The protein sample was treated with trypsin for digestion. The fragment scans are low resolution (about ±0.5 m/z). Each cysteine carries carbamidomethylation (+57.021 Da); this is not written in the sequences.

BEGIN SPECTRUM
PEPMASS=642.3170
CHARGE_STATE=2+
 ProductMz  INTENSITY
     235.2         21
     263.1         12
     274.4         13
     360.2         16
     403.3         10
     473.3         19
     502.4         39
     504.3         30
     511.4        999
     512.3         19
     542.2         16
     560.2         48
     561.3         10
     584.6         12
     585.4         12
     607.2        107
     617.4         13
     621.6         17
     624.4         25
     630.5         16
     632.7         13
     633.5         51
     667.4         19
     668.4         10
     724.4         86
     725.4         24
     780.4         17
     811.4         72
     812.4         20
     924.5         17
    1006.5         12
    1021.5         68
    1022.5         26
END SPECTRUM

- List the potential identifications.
  DFPLSGYTEVR (confidence 0.99)

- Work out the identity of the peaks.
  y(4)	504.3
y(6) +GY	724.4
y(7) +S	811.4
y(9) +PL	1021.5
y(9)++	511.4
b(5)	560.2
b(7) +GY	780.4
y(9)-H2O++	502.4
a(2)	235.2
parent-H2O++	633.5
b(5) M+1	561.3
y(6) M+1	725.4
y(7) M+1	812.4
y(9) M+1	1022.5

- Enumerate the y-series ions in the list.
  y4, y6, y7 and y9.

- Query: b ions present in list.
  b5 and b7.

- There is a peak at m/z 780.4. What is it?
  At m/z 780.4: b(7), corresponding to the first 7 residues (DFPLSGY), charge 1+.